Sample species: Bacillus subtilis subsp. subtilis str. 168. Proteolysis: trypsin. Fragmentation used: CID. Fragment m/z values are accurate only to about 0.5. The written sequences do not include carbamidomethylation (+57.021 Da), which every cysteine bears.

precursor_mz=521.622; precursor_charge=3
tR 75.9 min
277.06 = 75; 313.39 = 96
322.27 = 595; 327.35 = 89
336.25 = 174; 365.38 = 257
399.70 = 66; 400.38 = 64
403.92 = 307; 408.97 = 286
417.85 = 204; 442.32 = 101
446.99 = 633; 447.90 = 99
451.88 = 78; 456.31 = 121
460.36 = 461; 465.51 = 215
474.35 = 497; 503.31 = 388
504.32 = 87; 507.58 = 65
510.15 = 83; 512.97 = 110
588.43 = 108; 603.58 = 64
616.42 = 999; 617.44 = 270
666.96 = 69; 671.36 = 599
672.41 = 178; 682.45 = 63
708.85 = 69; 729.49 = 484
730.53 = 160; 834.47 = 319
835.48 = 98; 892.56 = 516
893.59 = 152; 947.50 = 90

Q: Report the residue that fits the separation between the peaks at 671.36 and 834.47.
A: The interval measures 163.11 and matches tyrosine (Y), residue mass 163.06.

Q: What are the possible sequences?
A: TERNGIYIIDLQK
Confidence: secure
Close rivals: none

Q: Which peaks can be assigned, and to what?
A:
503.31 y4
616.42 y5 +I
729.49 y6 +I
365.38 y6^2+
892.56 y7 +Y
446.99 y7^2+
666.96 y11^2+
671.36 b6
336.25 b6^2+
834.47 b7 +Y
417.85 b7^2+
947.50 b8 +I
474.35 b8^2+
588.43 b10^2+ +ID
708.85 b12^2+ +LQ
327.35 b6-18^2+
408.97 b7-18^2+
465.51 b8-18^2+
504.32 y4 13C
617.44 y5 13C
672.41 b6 13C
730.53 y6 13C
835.48 b7 13C
893.59 y7 13C

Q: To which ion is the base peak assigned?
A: That's y5 at m/z 616.42, in other words the last 5 residues (IDLQK), charge 1+.

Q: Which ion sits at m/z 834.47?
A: m/z 834.47 is assigned as b7, that is, the first 7 residues (TERNGIY), charge 1+.

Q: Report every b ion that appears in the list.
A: b6, b7, b8, b10 and b12.